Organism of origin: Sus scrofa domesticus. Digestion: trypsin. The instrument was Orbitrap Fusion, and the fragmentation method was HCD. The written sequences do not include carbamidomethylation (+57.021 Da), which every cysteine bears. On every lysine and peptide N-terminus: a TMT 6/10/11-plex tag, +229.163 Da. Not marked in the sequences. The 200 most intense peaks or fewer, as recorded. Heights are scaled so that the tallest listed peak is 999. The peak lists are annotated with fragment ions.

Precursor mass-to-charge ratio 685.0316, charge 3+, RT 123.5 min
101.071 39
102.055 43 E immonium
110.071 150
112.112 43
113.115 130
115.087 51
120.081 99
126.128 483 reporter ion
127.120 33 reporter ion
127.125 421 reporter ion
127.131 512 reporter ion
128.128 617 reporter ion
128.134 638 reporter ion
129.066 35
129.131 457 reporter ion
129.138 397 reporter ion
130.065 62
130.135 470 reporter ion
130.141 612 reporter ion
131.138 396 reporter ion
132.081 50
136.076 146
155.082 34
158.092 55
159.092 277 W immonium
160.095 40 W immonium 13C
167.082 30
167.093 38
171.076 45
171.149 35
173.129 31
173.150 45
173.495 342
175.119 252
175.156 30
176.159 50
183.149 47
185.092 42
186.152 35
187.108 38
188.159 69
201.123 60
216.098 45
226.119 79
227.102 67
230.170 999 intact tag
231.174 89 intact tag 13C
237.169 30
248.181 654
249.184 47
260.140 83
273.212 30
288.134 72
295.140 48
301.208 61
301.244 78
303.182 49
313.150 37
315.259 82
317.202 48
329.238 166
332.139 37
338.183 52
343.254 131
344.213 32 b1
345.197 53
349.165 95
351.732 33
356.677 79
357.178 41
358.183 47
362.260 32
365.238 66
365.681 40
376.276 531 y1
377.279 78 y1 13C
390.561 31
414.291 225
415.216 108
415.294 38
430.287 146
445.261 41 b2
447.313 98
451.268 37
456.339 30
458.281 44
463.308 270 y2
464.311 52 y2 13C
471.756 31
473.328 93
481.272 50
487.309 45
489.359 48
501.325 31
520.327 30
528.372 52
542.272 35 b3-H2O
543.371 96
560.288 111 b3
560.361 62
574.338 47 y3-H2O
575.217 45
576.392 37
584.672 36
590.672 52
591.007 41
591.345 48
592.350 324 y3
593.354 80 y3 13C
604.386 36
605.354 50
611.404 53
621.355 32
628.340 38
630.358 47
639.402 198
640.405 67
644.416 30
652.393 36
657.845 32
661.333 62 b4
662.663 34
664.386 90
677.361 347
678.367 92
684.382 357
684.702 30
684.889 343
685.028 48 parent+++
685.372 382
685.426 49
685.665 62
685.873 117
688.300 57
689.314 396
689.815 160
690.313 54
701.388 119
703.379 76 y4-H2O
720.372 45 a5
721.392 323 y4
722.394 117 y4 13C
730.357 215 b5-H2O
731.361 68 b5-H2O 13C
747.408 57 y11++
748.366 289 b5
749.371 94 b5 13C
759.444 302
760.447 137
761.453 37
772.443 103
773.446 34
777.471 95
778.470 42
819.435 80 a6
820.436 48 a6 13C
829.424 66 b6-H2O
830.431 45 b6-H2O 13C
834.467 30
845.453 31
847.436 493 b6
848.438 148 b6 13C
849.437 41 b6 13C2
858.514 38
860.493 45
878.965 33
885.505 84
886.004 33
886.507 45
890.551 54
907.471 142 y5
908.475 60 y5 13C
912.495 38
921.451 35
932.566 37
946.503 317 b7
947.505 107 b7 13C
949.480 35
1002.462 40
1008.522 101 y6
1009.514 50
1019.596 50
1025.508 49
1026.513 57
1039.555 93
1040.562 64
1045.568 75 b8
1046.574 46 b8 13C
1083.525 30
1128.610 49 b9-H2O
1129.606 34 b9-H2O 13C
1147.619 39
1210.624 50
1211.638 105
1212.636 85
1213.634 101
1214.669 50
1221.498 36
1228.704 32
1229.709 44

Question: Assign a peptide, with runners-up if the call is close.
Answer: NTDTSVVVTWEESK
Confidence: almost certain

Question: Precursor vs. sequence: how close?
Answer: The error is -2.5 ppm, given a calculated m/z of 685.0333.

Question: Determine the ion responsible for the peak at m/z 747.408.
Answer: The ion y11++ gives the peak at m/z 747.408; it corresponds to the last 11 residues (TSVVVTWEESK), charge 2+.

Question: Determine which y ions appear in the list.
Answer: y1, y2, y3, y4, y5, y6 and y11.